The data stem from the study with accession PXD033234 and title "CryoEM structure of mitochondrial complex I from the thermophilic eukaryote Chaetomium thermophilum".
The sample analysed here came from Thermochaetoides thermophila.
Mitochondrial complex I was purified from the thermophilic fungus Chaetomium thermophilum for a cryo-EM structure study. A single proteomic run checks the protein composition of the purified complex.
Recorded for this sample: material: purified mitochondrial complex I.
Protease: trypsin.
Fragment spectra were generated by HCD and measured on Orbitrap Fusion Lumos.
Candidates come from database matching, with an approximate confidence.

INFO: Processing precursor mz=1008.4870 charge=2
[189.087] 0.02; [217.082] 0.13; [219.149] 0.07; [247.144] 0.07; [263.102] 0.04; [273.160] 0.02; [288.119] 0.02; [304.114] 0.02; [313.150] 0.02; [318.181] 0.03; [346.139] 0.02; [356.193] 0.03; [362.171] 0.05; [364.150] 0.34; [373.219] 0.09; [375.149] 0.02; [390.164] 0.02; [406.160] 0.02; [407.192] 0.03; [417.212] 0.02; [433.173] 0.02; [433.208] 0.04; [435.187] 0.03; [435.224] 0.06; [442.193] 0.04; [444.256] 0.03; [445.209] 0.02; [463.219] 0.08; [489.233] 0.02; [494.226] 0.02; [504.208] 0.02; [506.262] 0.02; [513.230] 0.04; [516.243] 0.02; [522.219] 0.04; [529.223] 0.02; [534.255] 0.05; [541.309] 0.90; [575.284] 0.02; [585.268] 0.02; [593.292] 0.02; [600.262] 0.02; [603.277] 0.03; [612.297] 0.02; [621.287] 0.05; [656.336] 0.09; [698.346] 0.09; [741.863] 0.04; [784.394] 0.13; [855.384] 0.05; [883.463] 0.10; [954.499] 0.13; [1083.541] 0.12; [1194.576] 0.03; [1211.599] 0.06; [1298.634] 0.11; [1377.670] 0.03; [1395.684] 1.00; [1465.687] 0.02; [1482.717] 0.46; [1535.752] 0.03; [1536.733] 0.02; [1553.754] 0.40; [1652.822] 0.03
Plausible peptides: {"TDFVASPSQEAVQDPAPTR": "99%"}
Error: -0.1 ppm; Protein: Uncharacterized protein (CTHT_0061270, G0SF96); Residues whose order the peaks leave open: T1-D2, P17-R19
Labelled peaks:
* 189.087 = a2
* 217.082 = b2
* 219.149 = int. FV-CO
* 247.144 = int. FV
* 263.102 = int. DF
* 313.150 = int. PSQ
* 318.181 = int. FVA
* 346.139 = b3-H2O
* 356.193 = y3-NH3
* 362.171 = int. DFV
* 364.150 = b3
* 373.219 = y3
* 433.208 = int. DFVA
* 435.224 = a4
* 442.193 = int. PSQE
* 444.256 = y4
* 445.209 = b4-H2O
* 463.219 = b4
* 506.262 = a5
* 513.230 = int. PSQEA
* 516.243 = b5-H2O
* 534.255 = b5
* 541.309 = y5
* 593.292 = a6
* 603.277 = b6-H2O
* 612.297 = int. PSQEAV
* 621.287 = b6
* 656.336 = y6
* 698.346 = y13++
* 741.863 = y14++
* 784.394 = y7
* 883.463 = y8
* 954.499 = y9
* 1083.541 = y10
* 1194.576 = y11-NH3
* 1211.599 = y11
* 1298.634 = y12
* 1377.670 = y13-H2O
* 1395.684 = y13
* 1465.687 = y14-NH3
* 1482.717 = y14
* 1535.752 = y15-H2O
* 1536.733 = y15-NH3
* 1553.754 = y15
* 1652.822 = y16